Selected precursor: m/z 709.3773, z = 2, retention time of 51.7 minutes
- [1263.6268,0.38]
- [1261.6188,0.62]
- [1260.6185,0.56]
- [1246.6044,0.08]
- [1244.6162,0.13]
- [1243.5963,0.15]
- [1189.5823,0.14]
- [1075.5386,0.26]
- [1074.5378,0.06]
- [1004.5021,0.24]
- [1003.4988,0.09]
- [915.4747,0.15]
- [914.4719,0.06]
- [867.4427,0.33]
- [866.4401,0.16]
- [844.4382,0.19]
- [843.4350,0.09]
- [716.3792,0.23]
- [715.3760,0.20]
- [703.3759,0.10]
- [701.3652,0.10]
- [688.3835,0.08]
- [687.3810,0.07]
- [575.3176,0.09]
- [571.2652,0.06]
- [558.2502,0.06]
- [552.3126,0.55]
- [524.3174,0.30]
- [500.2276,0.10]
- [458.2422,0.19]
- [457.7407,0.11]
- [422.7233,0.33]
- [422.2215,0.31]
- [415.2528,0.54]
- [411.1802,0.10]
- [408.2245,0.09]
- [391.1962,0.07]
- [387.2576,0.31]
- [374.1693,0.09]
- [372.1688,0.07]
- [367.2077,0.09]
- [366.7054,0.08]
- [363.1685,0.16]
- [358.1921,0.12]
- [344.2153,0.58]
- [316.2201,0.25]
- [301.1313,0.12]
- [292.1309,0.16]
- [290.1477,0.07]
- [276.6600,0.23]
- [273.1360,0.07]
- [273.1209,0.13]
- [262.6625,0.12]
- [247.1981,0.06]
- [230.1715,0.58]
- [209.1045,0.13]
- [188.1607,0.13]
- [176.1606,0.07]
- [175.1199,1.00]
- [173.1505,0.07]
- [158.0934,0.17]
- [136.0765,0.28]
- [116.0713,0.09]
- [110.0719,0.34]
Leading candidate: [+229.1629]-NAHYQALTDR
Reliability: near certain
PTMs: a TMT 6/10/11-plex tag on the N-terminus; Elemental formula: C58[13C]4H97N18[15N]O19; Precursor error: +6.2 ppm; Matched intensity: 60%; Cleavages seen: 9 of 9; Precursor neutral mass: 1416.740 Da
Identified fragments: 175.1199 (y1); 290.1477 (y2); 391.1962 (y3); 575.3176 (y5); 703.3759 (y6); 866.4401 (y7); 1003.4988 (y8); 1074.5378 (y9); 344.2153 (b1); 415.2528 (b2); 552.3126 (b3); 715.3760 (b4); 843.4350 (b5); 422.2215 (b5++); 914.4719 (b6); 457.7407 (b6++); 158.0934 (y1-NH3); 273.1209 (y2-NH3); 374.1693 (y3-NH3); 316.2201 (a1); 387.2576 (a2); 524.3174 (a3); 687.3810 (a4); 209.1045 (internal-AH); 273.1360 (internal-HY-CO); 292.1309 (internal-YQ); 301.1313 (internal-HY); 363.1685 (internal-YQA); 372.1688 (internal-AHY); 500.2276 (internal-AHYQ); 110.0719 (H immonium); 136.0765 (Y immonium); 230.1715 (whole tag); 422.7233 (b5++ 13C)

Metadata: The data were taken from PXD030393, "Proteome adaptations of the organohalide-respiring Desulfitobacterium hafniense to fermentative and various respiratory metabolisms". This sample is of Desulfitobacterium hafniense DCB-2 origin. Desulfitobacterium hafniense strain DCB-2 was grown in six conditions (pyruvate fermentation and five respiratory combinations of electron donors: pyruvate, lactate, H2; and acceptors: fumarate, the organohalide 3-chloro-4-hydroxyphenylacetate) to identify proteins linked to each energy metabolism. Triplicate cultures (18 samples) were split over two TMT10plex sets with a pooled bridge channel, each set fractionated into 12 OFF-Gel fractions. Experimental condition: strain: DCB-2; material: cells; extract: OFF-Gel peptide fraction; fraction: 09. Digestion of the proteins employed trypsin. Recorded with HCD fragmentation (instrument: Orbitrap Fusion Lumos).